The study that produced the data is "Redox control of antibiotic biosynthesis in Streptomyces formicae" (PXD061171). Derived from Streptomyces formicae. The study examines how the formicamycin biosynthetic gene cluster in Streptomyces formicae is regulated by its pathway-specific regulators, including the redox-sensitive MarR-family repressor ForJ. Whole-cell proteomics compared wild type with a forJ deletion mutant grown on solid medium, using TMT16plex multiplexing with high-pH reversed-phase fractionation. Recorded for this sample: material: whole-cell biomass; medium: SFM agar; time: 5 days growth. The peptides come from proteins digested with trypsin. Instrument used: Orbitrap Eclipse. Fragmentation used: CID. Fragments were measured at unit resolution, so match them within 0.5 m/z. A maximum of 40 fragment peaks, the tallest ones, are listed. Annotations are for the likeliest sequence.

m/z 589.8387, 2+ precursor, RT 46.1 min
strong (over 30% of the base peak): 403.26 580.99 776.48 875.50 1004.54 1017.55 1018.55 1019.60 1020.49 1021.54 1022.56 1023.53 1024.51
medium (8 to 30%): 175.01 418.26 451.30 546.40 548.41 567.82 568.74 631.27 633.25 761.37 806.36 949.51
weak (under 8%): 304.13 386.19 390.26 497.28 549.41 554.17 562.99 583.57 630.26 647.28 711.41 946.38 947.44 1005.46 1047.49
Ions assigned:
ion	m/z
y1	175.01
y2	304.13
y3-NH3	386.19
a1	390.26
y3	403.26
b1	418.26
b2	546.40
p-H2O²⁺	580.99
b3-NH3	630.26
y5	633.25
b3	647.28
y6	761.37
b4	776.48
b5	875.50
b6	1004.54
b6 M+1	1005.46
Peptide matches:
1) [+304.2071]-LQTEVER: 0.99
Theoretical neutral mass: 1177.6627 Da | Error: +0.1 ppm | Bond coverage: 6 of 6 | Source protein: Putative polyketide cyclase /reductase (KY5_0173, A0A291Q0G9) | Residues: 72-78 | Protein's organism: Streptomyces formicae | Observed mass: 1177.663 Da | Residues the ladder does not order: none